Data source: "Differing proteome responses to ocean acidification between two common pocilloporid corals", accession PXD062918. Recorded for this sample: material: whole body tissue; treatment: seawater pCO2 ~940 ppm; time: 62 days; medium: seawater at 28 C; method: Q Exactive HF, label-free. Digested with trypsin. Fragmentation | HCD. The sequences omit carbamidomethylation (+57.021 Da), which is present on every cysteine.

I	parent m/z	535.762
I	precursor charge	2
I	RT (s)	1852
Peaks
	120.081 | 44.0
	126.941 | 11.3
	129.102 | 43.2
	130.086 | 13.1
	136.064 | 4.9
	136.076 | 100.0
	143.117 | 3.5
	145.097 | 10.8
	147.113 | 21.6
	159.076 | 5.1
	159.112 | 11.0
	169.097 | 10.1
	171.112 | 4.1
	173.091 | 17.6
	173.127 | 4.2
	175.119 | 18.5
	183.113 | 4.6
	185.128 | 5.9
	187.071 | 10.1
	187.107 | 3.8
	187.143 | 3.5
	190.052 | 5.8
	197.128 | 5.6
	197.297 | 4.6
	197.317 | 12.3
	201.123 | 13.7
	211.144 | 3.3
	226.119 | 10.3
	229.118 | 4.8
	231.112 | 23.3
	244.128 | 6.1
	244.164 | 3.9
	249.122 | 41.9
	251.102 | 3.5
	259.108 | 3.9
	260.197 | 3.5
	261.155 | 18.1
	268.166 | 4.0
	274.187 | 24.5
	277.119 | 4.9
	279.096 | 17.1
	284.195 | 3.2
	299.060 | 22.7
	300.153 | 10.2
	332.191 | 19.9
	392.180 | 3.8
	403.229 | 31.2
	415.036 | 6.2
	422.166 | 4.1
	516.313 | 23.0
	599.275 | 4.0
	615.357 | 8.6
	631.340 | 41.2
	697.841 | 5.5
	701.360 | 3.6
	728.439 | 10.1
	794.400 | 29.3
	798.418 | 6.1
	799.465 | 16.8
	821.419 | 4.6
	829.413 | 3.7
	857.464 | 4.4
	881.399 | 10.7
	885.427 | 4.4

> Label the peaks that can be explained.
- 147.11: y1
- 261.16: y2
- 332.19: y3
- 403.23: y4
- 516.31: y5
- 631.34: y6
- 794.40: y7
- 277.12: b2
- 129.10: y1-H2O
- 130.09: y1-NH3
- 244.13: y2-NH3
- 259.11: b2-H2O
- 422.17: b3-H2O
- 249.12: a2
- 185.13: LA internal
- 201.12: DL-CO internal
- 229.12: DL internal
- 251.10: YD-CO internal
- 279.10: YD internal
- 300.15: DLA internal
- 392.18: YDL internal
- 120.08: imm F
- 136.08: imm Y

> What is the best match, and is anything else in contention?
* EFYDLAANK | very high, 99%